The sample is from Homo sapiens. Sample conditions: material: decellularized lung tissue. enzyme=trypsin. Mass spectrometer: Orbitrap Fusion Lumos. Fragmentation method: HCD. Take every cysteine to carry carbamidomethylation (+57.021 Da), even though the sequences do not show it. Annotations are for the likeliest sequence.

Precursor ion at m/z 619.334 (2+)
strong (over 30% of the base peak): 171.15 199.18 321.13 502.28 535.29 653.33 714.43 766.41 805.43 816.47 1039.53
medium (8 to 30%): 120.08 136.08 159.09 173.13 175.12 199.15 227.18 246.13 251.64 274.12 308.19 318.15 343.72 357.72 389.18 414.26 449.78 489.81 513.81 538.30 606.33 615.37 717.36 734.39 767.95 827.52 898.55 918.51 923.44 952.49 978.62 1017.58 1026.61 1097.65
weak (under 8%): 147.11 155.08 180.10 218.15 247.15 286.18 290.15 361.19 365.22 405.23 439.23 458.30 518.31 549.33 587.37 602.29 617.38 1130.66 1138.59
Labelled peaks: 136.08 = imm Y, 159.09 = imm W, 171.15 = a2+, 175.12 = y1+, 199.15 = b2+, 286.18 = b3+, 439.23 = y3+, 538.30 = y4+, 653.33 = y5+, 766.41 = y6+, 952.49 = y7+, 1039.53 = y8+, 1138.59 = y9+
Best candidate: VVSWIDVYTR
Estimated probability: 99%
Also possible: none close
Monoisotopic mass: 1236.6503 Da
Cleavages seen: 8 of 9
Source protein: Vascular endothelial growth factor B (VEGFB, P49765)
Organism: Homo sapiens
Neutral mass: 1236.653 Da
Order not fixed by the main ion series: Y8-T9
Apparently also in the isolation window: LLPPGIHIVIAQAPGYAK, charge 3, m/z 620.04; its peaks: 147.11 = y1+, 218.15 = y2+, 227.18 = b2+, 535.29 = y5+, 606.33 = y6+, 734.39 = y7+, 805.43 = y8+, 918.51 = y9+, 1017.58 = y10+, 1130.66 = y11+